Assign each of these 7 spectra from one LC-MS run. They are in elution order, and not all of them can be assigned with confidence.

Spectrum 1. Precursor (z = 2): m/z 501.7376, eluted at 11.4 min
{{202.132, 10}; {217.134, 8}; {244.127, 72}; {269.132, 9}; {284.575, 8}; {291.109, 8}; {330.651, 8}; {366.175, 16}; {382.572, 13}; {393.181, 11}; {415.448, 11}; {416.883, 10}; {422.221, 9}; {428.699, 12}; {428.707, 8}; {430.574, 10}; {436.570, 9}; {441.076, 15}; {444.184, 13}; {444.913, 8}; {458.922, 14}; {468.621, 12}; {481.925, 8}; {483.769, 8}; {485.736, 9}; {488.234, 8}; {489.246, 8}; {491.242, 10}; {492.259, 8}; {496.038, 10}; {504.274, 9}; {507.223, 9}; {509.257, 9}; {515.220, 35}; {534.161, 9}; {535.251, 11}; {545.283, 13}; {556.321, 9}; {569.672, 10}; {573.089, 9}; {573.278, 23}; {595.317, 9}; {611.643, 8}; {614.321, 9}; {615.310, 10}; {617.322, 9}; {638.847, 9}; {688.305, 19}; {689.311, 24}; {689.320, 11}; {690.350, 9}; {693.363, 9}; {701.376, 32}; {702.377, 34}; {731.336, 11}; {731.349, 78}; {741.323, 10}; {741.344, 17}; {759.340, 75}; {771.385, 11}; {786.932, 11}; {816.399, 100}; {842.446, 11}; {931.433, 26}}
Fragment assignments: 244.127 (y2+ +PQ), 701.376 (y6+), 816.399 (y7+ +D), 931.433 (y8+ +D), 515.220 (b5+), 759.340 (b7+ +PF), 428.699 (b8++ +P), 741.323 (b7-H2O+), 731.349 (a7+), 444.184 (int(DDGR))
Potential peptides:
1) ADDGRPFPQ	firm

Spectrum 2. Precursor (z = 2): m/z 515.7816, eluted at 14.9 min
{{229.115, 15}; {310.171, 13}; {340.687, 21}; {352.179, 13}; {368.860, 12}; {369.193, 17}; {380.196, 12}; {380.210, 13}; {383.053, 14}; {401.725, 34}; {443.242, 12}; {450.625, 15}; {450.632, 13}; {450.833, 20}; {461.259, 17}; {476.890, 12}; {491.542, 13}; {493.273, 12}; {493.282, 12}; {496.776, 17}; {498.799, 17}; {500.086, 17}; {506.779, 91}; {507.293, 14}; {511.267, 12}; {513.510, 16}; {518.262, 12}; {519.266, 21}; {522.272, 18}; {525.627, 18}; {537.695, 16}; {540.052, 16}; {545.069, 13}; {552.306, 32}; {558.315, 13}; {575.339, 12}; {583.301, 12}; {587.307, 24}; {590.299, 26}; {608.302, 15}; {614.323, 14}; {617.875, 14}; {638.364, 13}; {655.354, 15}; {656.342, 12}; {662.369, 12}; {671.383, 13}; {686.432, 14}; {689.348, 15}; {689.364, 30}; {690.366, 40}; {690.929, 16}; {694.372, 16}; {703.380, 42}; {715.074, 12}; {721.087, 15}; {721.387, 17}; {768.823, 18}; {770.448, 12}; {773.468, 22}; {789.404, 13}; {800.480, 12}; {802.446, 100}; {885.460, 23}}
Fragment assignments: 310.171 (y2+ +YK), 552.306 (y4+ +EL), 689.364 (y5+ +H), 802.446 (y6+ +L), 401.725 (y6++), 229.115 (b2+ +EV), 608.302 (b5+ +LHE), 721.387 (b6+ +L), 461.259 (b4-H2O+), 590.299 (b5-H2O+), 703.380 (b6-H2O+), 506.779 (p-H2O++), 493.273 (int(LHEL))
Potential peptides:
1) EVLHELYK	fair

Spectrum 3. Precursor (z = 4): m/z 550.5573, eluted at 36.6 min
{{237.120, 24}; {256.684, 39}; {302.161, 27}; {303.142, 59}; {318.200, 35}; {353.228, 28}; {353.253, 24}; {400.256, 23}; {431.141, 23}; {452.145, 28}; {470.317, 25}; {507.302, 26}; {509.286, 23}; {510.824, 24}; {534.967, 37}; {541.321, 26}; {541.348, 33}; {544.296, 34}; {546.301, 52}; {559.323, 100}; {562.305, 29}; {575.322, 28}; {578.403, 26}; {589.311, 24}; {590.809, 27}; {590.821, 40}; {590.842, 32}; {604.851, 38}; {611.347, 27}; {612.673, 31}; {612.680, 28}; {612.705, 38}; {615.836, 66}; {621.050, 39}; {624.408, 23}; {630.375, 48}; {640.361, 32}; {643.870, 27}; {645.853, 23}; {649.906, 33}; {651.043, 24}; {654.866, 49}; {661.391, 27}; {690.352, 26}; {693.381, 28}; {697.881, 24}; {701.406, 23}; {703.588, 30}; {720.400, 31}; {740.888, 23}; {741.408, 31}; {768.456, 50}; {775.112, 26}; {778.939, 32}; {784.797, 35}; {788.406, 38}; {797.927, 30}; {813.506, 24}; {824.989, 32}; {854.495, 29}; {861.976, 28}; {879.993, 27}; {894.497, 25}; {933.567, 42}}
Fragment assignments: 303.142 (y2+ +FH), 615.836 (y10++), 797.927 (y13++ +NHL), 861.976 (y14++ +K), 612.680 (y15+++ +L), 546.301 (p-NH3++++)
Potential peptides:
1) SYLLKNHLDYRPVALLFH	good

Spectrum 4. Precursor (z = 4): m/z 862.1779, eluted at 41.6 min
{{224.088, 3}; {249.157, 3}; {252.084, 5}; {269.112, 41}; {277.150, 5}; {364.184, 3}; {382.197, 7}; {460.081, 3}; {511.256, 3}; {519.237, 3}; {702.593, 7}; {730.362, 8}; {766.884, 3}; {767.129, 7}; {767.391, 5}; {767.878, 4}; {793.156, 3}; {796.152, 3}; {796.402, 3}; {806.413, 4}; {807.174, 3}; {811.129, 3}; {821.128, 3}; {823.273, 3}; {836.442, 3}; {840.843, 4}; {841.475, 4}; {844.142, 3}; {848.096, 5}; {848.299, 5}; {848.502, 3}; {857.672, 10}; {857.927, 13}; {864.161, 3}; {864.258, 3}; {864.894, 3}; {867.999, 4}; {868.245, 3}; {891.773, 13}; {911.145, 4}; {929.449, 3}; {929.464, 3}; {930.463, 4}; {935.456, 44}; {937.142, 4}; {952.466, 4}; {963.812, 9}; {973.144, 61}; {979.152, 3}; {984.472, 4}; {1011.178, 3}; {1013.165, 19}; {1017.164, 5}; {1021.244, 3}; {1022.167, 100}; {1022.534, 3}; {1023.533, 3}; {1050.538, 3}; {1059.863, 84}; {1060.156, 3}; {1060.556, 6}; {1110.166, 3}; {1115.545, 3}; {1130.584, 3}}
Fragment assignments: no assignments
Potential peptides: no peptide assigned

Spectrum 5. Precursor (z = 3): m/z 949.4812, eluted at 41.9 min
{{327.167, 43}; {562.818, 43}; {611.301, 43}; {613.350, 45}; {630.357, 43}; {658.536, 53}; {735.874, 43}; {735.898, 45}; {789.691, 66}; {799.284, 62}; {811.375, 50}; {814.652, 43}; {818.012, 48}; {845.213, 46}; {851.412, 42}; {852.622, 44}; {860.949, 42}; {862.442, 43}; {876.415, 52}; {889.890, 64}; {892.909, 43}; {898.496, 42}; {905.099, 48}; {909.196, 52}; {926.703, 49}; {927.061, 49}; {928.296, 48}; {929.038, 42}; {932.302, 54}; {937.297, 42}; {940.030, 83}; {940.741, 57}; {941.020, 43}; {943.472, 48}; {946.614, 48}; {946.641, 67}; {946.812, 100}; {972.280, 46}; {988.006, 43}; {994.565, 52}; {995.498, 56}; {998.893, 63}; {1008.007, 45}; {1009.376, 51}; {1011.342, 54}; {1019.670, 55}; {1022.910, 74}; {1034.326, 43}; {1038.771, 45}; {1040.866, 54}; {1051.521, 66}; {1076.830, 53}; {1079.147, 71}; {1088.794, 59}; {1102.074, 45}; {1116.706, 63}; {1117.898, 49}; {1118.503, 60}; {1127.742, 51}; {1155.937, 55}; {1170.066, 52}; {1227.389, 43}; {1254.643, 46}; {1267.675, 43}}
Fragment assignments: no assignments
Potential peptides: not identified

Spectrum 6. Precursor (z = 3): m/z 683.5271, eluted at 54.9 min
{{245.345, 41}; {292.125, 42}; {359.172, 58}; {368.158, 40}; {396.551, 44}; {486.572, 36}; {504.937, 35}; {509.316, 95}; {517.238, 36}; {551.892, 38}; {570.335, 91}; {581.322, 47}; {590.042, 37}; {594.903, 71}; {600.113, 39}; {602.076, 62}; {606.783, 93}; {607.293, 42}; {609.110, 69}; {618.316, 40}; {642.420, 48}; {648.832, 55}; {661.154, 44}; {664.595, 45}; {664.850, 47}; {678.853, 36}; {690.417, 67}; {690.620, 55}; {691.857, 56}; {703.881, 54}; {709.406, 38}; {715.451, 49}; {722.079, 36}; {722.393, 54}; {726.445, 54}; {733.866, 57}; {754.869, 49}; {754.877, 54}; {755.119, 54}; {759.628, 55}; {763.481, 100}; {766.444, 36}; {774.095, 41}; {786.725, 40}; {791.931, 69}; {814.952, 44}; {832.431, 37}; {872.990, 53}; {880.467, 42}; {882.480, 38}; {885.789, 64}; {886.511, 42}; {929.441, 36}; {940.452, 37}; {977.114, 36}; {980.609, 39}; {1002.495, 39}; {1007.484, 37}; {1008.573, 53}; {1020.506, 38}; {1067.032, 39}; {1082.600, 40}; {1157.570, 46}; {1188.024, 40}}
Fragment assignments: no assignments
Potential peptides: unknown

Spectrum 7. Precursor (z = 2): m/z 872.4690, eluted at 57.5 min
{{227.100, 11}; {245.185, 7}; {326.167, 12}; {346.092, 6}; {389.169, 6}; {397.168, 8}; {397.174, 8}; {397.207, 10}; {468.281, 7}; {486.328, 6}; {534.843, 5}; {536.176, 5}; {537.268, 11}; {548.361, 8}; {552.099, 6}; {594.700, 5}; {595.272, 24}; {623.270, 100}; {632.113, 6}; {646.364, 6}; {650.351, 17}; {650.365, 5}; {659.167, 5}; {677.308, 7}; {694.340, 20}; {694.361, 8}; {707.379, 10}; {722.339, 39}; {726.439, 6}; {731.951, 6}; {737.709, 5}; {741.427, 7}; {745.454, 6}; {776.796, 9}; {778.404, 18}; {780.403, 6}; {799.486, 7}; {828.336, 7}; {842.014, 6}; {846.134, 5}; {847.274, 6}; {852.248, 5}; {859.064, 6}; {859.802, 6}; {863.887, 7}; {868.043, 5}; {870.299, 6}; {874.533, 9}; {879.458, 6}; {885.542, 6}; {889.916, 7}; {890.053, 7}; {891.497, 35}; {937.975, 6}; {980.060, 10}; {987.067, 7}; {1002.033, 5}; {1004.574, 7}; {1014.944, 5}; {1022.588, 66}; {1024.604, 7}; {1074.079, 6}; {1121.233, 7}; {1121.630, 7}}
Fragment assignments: 245.185 (y2+ +LL), 486.328 (y5+ +LGA), 1022.588 (y10+), 397.174 (b4+), 623.270 (b6+ +PE), 722.339 (b7+ +V), 1004.574 (y10-H2O+), 595.272 (a6+), 694.340 (a7+), 397.207 (int(LGPE)), 537.268 (int(PPENV)), 650.351 (int(PPENVL))
Potential peptides:
1) [Gln->pyro-Glu]-QDLGPEVPPENVLGALL	fair

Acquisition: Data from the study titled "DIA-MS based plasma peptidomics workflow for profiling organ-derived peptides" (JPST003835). This sample is of Mus musculus origin. The sample: material: cerebellum; extract: endogenous peptide extract. A protease was not used on the sample before the peptides were measured. Run on timsTOF HT.